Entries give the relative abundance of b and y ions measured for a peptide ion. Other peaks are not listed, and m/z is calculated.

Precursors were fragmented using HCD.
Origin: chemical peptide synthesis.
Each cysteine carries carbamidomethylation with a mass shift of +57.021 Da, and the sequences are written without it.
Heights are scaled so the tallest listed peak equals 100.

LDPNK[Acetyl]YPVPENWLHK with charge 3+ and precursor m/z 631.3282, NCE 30
147.113 4 y1
229.118 13 b2
284.172 7 y2
305.663 3 b5²⁺
387.195 2 b6²⁺
397.256 3 y3
435.721 3 b7²⁺
462.240 46 y7²⁺
560.301 2 y9²⁺
583.335 3 y4
610.320 17 b5
641.833 3 y10²⁺
697.378 8 y5
773.383 40 b6
783.907 2 y12²⁺
826.421 5 y6
832.433 13 y13²⁺
870.436 2 b7
923.473 100 y7
969.504 2 b8
1022.542 3 y8
1119.595 16 y9
1282.658 2 y10

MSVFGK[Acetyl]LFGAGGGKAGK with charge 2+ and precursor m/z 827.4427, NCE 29
147.113 8 y1
204.134 17 y2
219.080 23 b2
275.171 20 y3
318.148 34 b3
403.266 2 y4
460.288 9 y5
465.217 6 b4
517.309 13 y6
566.827 6 y12²⁺
574.331 43 y7
595.338 11 y13²⁺
645.368 21 y8
668.872 36 y14²⁺
692.344 14 b6
702.389 82 y9
718.406 19 y15²⁺
761.922 13 y16²⁺
805.428 8 b7
849.458 100 y10
962.542 70 y11
1132.647 17 y12
1189.669 61 y13
1336.737 28 y14

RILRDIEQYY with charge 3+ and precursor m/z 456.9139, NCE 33
182.081 40 y1
270.192 3 b2
327.706 29 b5²⁺
345.145 4 y2
384.248 10 b6²⁺
448.769 69 b7²⁺
512.799 100 b8²⁺
594.330 13 b9²⁺
896.531 3 b7
1024.590 3 b8

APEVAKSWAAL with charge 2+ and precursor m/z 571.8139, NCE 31
132.102 67 y1
169.097 57 b2
203.139 68 y2
274.176 5 y3
298.140 66 b3
397.208 44 b4
435.229 16 b8²⁺
460.255 4 y4
468.245 20 b5
470.748 35 b9²⁺
506.267 7 b10²⁺
536.295 100 y10²⁺
547.287 4 y5
596.340 13 b6
675.382 29 y6
683.372 13 b7
746.420 66 y7
845.488 59 y8
869.452 26 b8
940.489 48 b9
974.531 53 y9
1011.526 17 b10
1071.583 5 y10